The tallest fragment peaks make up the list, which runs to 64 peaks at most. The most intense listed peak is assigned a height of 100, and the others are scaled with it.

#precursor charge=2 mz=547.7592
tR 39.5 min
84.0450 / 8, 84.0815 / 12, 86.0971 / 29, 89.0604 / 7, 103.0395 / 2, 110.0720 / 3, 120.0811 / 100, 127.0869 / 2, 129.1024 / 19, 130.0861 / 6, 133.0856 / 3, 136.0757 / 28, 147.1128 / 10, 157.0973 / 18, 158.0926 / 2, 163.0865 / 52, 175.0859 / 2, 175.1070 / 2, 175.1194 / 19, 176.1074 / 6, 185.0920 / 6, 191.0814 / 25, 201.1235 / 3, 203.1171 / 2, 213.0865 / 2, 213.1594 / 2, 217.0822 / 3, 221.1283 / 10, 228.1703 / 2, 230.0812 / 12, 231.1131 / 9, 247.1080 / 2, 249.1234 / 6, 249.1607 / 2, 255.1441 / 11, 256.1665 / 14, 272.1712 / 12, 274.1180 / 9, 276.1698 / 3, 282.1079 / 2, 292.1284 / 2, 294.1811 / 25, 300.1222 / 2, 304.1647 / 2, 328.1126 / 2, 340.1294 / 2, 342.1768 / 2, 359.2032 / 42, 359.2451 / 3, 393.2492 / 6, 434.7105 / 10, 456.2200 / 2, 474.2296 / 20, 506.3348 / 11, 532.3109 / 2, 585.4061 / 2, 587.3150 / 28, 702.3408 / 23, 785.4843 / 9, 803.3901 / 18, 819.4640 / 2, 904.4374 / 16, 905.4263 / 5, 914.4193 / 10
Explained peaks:
120.0811,imm. F
163.0865,a1
359.2032,y3
86.0971,imm. L/I
587.3150,y5
191.0814,b1
702.3408,y6
474.2296,y4
175.1194,y1
157.0973,internal SP-CO
803.3901,y7
904.4374,y8
272.1712,y2
255.1441,y2-NH3
274.1180,b2-H2O
185.0920,internal SP
217.0822,internal TD
158.0926,y1-NH3
342.1768,y3-NH3
292.1284,b2
456.2200,y4-H2O
Match: (+43.01)-FTTDLDSPR
How sure: confident, 99%
Could also be: -
Formula: C46H71N13O18 | Share of listed intensity explained: 62% | Cleavages seen: 8 of 8 | Precursor neutral mass: 1093.504 Da | Order not fixed by the main ion series: none

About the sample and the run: The origin of the sample is Homo sapiens. Experimental condition: material: lung tissue; clinical group: lung squamous cell carcinoma tumor; method: label-free LC-MS/MS, Q Exactive, basic reversed-phase fractionation; fraction: bRPLC fraction 03. The digest was prepared with trypsin. Peptides were fragmented with HCD.